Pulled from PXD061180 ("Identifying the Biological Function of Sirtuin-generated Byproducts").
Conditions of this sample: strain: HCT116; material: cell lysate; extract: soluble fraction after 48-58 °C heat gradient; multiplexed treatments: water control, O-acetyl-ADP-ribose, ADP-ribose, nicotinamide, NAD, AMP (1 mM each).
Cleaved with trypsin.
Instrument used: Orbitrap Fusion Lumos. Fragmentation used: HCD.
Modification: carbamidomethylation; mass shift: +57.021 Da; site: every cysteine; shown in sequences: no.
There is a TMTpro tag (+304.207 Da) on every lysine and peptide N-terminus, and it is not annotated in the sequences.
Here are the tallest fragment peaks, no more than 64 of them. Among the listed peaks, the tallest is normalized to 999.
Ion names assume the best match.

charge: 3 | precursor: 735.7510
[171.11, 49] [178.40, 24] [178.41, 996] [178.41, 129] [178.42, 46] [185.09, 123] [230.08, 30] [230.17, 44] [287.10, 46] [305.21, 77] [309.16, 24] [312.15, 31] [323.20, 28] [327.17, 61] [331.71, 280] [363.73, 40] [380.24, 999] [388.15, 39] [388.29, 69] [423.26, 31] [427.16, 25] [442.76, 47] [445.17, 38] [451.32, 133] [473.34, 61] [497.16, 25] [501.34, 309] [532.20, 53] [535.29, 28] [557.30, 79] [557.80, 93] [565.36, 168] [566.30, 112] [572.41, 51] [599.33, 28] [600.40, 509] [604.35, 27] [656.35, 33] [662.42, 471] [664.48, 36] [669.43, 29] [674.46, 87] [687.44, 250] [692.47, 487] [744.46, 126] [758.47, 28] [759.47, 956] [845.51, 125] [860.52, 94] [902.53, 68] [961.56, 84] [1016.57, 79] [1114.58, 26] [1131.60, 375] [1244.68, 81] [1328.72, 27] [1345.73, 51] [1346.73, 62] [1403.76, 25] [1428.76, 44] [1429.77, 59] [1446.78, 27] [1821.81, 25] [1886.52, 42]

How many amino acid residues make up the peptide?
16 residues.

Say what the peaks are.
m/z 451.32: y1 +K
m/z 565.36: y2 +N
m/z 662.42: y3 +P
m/z 331.71: y3++
m/z 759.47: y4 +P
m/z 380.24: y4++
m/z 860.52: y5 +T
m/z 961.56: y6 +T
m/z 501.34: b2 +PV
m/z 600.40: b3 +V
m/z 687.44: b4 +S
m/z 744.46: b5 +G
m/z 845.51: b6 +T
m/z 902.53: b7 +G
m/z 1016.57: b8 +N
m/z 1131.60: b9 +D
m/z 1244.68: b10 +I
m/z 1345.73: b11 +T
m/z 1446.78: b12 +T
m/z 323.20: y3-NH3++
m/z 669.43: b4-H2O
m/z 1114.58: b9-NH3
m/z 1428.76: b12-H2O
m/z 473.34: a2
m/z 572.41: a3
m/z 230.08: int(ND)
m/z 287.10: int(GND)
m/z 309.16: int(PPN)
m/z 388.15: int(TGND)
m/z 305.21: cleaved tag
m/z 1346.73: b11 isotope
m/z 1429.77: b12-H2O isotope

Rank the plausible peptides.
PVVSGTGNDITTPPNK
P(correct): 99%

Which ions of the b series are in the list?
b2, b3, b4, b5, b6, b7, b8, b9, b10, b11 and b12.

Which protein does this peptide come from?
Microtubule-associated protein 4 (MAP4, P27816), residues 676 to 691.

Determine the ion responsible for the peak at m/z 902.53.
The m/z 902.53 peak is b7, meaning the first 7 residues (PVVSGTG), charge 1+.